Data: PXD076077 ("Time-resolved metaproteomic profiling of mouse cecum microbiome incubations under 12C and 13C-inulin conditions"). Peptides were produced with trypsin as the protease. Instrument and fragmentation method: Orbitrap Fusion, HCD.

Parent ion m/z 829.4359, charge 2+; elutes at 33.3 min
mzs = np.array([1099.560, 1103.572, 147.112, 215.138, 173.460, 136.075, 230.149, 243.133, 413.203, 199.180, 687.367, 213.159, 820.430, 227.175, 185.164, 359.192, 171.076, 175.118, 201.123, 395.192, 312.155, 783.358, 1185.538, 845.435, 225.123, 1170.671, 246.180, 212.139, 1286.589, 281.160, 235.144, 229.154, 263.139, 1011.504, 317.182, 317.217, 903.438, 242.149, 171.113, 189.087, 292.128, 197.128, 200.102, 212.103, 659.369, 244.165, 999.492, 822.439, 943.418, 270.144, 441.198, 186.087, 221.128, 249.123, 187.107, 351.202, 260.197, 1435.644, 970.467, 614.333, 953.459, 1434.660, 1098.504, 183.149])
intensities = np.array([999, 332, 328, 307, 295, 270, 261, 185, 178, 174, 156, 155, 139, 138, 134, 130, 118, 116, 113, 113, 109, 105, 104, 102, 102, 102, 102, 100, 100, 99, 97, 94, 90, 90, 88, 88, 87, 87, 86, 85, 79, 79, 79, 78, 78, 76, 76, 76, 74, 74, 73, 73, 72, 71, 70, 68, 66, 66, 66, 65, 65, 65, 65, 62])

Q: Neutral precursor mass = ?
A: A neutral mass of 1656.857 Da follows from (m/z − 1.00728) × 2.

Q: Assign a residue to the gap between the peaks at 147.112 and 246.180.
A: The difference is 99.068, which corresponds to valine (V), residue mass 99.068.

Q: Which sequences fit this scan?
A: ELSTKPVEDINDAVK (confident, 99%)

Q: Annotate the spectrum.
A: y1+ 147.112, y2+ 246.180, y3+ 317.217, y6+ 659.369, y8+ 903.438, y10+ 1099.560, y11++ 614.333, b2+ 243.133, b9+ 999.492, y2-NH3+ 229.154, b2-H2O+ 225.123, b3-H2O+ 312.155, b4-H2O+ 413.203, a2+ 215.138, prec-H2O++ 820.430, int(STK) 317.182, int(PVED) 441.198
Probable co-eluting peptide: LLFTSESVTEGHPDK/2 at m/z 830.42, with b2+ 227.175, y3+ 359.192, y7+ 783.358, y10+ 1098.504, y11+ 1185.538, y12+ 1286.589